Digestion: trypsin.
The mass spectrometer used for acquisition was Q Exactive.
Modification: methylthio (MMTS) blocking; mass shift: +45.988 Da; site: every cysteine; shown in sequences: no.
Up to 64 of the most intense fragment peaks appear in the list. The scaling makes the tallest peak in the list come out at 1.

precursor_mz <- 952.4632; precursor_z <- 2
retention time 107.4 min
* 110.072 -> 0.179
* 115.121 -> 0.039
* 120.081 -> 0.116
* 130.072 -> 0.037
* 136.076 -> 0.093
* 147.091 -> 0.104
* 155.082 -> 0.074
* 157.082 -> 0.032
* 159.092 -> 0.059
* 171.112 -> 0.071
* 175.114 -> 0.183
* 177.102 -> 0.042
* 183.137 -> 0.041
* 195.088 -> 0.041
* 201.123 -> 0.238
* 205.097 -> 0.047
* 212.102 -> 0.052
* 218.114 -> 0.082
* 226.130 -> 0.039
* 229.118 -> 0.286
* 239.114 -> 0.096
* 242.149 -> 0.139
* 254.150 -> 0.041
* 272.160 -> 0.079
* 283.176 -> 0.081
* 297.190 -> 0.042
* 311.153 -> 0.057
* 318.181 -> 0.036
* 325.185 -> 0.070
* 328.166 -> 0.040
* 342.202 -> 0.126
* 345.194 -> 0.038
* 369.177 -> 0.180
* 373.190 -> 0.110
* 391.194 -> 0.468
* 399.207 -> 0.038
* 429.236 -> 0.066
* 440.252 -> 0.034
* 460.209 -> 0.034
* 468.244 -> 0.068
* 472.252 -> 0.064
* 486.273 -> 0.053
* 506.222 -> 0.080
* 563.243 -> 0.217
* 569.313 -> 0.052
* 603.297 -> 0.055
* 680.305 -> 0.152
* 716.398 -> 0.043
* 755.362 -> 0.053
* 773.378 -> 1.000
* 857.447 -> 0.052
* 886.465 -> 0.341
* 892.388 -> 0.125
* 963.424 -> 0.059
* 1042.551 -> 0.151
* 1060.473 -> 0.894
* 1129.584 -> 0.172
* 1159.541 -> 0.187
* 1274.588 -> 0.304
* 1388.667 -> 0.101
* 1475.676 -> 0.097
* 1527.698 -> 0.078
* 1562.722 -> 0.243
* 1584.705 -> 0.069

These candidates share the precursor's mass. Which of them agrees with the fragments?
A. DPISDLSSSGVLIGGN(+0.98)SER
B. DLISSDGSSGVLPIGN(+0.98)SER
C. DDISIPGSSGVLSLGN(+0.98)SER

B, sequence DLISSDGSSGVLPIGN(+0.98)SER. Matched b and y ion counts: 3 for A, 13 for B and 3 for C.

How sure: almost certain, 99%
Annotation: internal IG at 171.112, a2 at 201.123, b2 at 229.118, b3 at 342.202, y3-H2O at 373.190, y3 at 391.194, b4 at 429.236, y4 at 506.222, y5 at 563.243, y7-H2O at 755.362, y7 at 773.378, y8 at 886.465, y10 at 1042.551, y11 at 1129.584, y14 at 1388.667, y15 at 1475.676, y16 at 1562.722